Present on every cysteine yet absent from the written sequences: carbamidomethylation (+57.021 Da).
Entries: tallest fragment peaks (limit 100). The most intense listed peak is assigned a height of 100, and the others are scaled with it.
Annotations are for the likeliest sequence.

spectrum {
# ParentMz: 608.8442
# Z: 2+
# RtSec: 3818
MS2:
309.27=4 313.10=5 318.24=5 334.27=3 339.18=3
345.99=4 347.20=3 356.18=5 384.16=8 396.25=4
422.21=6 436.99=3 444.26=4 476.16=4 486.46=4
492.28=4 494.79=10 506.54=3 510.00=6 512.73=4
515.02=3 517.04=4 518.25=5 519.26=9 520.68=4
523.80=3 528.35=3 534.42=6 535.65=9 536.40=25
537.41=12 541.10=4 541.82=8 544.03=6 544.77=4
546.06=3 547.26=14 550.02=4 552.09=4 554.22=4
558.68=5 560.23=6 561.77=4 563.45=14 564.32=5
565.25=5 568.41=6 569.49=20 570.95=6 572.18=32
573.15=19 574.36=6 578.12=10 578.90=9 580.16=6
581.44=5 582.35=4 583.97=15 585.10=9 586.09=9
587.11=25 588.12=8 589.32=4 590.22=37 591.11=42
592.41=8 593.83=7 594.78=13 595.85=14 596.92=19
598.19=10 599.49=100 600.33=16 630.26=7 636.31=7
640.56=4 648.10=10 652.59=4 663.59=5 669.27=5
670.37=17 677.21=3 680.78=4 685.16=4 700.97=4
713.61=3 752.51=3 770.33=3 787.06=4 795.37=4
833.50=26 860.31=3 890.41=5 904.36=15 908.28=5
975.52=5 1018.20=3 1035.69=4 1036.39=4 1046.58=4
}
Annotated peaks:
  309.27 y2 +QR(+6.02)
  422.21 y3 +L
  569.49 y4 +F
  670.37 y5 +T
  833.50 y6 +Y
  904.36 y7 +A
  975.52 y8 +A
  1046.58 y9 +A
  313.10 b4
  384.16 b5 +A
  547.26 b6 +Y
  648.10 b7 +T
  795.37 b8 +F
  630.26 b7-H2O
  890.41 b9-H2O
  599.49 parent-H2O++
Matches: {"AVAAAYTFLQR(+6.02)": "99%"}
PTMs: a heavy SILAC label on R11
Molecular formula: C50[13C]6H87N15O15
Theoretical neutral mass: 1215.6707 Da
Mass error: +2.6 ppm
Backbone bonds with an ion: 8 of 10
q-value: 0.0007
Neutral mass: 1215.674 Da

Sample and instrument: The origin of the sample is Mus musculus. The sample: strain: TtT/GF; material: cultured cells; silac mix: vehicle (light) and SB431542 TGFβ receptor I inhibitor (heavy); fraction: fraction 23. The digesting enzyme was trypsin. Recorded on LTQ Orbitrap. Low-resolution MS/MS; allow 0.5 m/z on fragment masses.